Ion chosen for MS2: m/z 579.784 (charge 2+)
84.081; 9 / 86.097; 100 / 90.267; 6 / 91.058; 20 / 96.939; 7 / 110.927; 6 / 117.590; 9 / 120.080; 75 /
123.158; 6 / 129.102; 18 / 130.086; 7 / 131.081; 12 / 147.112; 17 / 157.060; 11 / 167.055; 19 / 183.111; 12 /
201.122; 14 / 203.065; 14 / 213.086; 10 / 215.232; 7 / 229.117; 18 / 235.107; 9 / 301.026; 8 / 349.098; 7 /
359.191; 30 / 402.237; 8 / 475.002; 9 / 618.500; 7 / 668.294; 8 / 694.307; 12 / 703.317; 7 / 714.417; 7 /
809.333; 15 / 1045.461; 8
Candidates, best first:
- IDLNDTGAPDK	99%
Formula: C48H79N13O20
Calculated mass: 1157.5564 Da
Share of listed intensity explained: 43%
Source protein: Uncharacterized protein (NITMOv2_1109, A0A0K2G9C6)
Protein positions: 175-185
Protein's organism: Nitrospira moscoviensis
Precursor neutral mass: 1157.553 Da
What each peak is: K-NH3 immonium 84.08; L/I immonium 86.10; y1-H2O 129.10; y1-NH3 130.09; y1 147.11; a2 201.12; b2 229.12; y3 359.19; y7 703.32; y10 1045.46

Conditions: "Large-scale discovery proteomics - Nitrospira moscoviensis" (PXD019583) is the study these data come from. Biological source: Nitrospira moscoviensis. Recorded for this sample: run type: fraction series; strain: M-1; genome: NZ_CP011801.1; material: cells; medium: NOB mineral salts medium with nitrite; setting: membrane bioreactor, steady state; extract: soluble protein fraction, high pH reversed-phase fractionated; fraction: high pH fraction 1. Proteolytic enzyme: trypsin. Run on Q Exactive.